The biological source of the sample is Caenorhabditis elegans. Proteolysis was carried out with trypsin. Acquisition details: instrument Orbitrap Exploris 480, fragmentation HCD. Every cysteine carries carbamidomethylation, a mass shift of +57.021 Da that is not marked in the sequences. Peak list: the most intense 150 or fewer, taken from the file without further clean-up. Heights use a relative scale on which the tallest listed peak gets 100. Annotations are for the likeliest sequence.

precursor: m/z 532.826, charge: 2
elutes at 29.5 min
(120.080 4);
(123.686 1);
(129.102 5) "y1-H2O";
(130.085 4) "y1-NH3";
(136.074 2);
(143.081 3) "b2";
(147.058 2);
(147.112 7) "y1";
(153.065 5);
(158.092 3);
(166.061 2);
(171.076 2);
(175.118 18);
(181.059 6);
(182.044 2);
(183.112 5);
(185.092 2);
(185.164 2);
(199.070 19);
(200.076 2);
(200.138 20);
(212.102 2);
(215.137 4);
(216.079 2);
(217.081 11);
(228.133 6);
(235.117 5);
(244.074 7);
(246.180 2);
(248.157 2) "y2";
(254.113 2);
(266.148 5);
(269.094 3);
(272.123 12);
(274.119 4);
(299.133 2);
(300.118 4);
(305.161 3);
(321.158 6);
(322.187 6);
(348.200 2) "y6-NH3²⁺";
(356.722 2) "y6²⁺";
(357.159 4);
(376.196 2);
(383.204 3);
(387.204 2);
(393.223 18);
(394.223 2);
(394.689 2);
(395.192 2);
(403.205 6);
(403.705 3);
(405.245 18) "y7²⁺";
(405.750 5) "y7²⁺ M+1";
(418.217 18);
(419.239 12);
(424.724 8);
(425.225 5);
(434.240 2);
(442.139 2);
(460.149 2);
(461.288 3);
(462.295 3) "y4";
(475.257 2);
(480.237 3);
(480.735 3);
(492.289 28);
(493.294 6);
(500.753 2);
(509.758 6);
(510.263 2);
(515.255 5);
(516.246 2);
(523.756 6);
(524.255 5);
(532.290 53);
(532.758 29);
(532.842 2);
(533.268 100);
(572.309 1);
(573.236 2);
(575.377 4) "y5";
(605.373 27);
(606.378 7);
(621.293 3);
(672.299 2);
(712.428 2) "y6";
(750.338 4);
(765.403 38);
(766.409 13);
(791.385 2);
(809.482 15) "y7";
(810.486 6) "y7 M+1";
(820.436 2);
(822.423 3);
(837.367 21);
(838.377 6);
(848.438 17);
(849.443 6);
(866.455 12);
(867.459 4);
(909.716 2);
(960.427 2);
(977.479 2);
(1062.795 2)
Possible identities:
1. AALPHIITTK [90%]
PTMs: none
Theoretical neutral mass: 1063.6390 Da
Intensity explained: 10%
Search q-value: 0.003